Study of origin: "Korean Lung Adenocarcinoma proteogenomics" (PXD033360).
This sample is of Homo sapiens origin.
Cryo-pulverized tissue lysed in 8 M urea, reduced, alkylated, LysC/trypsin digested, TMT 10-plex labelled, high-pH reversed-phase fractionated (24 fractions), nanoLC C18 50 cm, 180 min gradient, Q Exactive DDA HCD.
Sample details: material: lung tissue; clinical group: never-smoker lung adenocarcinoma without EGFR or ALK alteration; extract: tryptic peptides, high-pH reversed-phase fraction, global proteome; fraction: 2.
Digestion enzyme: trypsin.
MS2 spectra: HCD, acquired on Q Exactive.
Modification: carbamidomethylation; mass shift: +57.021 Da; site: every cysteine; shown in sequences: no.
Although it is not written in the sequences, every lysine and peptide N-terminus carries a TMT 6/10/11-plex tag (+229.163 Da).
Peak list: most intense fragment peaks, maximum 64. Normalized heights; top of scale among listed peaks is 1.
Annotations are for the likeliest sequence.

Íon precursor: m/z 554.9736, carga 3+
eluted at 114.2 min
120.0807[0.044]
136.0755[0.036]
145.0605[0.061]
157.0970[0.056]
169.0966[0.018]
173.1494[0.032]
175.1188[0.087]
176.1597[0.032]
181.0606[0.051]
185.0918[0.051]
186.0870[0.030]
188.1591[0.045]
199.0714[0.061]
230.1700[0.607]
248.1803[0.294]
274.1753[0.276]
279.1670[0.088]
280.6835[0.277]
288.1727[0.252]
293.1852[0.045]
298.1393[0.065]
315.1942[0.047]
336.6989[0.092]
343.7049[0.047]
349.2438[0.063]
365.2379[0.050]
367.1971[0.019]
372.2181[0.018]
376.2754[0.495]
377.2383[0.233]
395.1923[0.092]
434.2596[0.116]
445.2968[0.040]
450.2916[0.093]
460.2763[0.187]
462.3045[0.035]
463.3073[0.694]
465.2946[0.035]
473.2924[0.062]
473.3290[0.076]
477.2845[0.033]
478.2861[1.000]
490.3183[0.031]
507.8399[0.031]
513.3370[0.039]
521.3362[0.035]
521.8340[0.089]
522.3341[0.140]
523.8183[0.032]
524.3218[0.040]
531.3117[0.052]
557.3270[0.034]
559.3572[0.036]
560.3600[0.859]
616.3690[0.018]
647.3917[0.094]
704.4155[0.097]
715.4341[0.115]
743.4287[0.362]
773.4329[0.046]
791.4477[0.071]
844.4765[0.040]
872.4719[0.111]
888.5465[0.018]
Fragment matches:
376.2754	y1
463.3073	y2
560.3600	y3
280.6835	y3^2
647.3917	y4
704.4155	y5
791.4477	y6
377.2383	b1
478.2861	b2
743.4287	b5
872.4719	b6
445.2968	y2-H2O
315.1942	y4-H2O^2
343.7049	y5-H2O^2
773.4329	y6-H2O
460.2763	b2-H2O
557.3270	b3-H2O
349.2438	a1
450.2916	a2
715.4341	a5
844.4765	a6
145.0605	internal SG
157.0970	internal SP-CO
169.0966	internal PA
185.0918	internal SP
298.1393	internal PAE
367.1971	internal TPPA
395.1923	internal PPAE
120.0807	imm(F)
230.1700	intact tag
Candidates, best first:
1. FTPPAESGSPSK (confidence 0.99)
Mods: only the fixed ones | Monoisotopic mass: 1661.9030 Da | Precursor error: -2.4 ppm | Backbone bonds with an ion: 9 of 11 | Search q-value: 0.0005 | From protein: Ras-associated and pleckstrin homology domains-containing protein 1 (RAPH1, Q70E73) | Protein positions: 1004-1015 | Neutral mass: 1661.899 Da | Order not shown by the fragments: P3-A5